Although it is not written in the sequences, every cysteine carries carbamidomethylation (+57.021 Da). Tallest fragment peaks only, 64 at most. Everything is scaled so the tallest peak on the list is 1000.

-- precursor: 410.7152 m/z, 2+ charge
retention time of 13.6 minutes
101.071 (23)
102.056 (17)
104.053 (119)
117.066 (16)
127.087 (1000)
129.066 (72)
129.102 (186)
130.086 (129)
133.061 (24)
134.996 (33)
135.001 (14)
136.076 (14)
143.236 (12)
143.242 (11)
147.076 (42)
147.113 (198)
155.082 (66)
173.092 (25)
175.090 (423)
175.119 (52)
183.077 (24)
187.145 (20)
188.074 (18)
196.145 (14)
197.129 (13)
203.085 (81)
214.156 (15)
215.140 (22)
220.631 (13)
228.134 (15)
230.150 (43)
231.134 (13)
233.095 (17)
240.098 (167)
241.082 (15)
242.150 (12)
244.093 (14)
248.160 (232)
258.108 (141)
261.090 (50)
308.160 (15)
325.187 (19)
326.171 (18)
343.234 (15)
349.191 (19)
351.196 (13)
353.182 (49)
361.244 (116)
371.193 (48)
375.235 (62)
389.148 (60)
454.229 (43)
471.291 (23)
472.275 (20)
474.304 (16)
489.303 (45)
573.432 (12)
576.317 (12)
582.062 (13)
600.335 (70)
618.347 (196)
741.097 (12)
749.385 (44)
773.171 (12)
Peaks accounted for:
175.090  a2
248.160  y2
147.113  y1
618.347  y5
129.102  y1-H2O
240.098  int EQ-H2O
258.108  int EQ
130.086  y1-NH3
104.053  immonium M
361.244  y3
203.085  b2
600.335  y5-H2O
389.148  int MEQ
261.090  int ME
353.182  int EQL-H2O
371.193  int EQL
489.303  y4
749.385  y6
230.150  y2-H2O
101.071  immonium Q
471.291  y4-H2O
215.140  int LT
187.145  int LT-CO
472.275  y4-NH3
102.056  immonium E
233.095  int ME-CO
343.234  y3-H2O
214.156  int QL-CO
197.129  int LT-H2O
231.134  y2-NH3
242.150  int QL
Suggested sequence: AMEQLTK [confident]
Modified residues: none | Chemical formula: C34H61N9O12S | Calculated mass: 819.4160 Da | Precursor error: -0.2 ppm | Bonds covered: 6 of 6 | Protein: 1-phosphatidylinositol 4,5-bisphosphate phosphodiesterase beta-3 (Plcb3, P51432) | Location: 626-632 | Organism: Mus musculus | Precursor neutral mass: 819.416 Da

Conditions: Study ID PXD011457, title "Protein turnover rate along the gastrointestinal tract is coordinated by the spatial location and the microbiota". Sample from Mus musculus. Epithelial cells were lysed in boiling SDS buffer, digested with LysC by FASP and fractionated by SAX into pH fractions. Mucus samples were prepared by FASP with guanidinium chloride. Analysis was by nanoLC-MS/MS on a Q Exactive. Fragmentation used: HCD.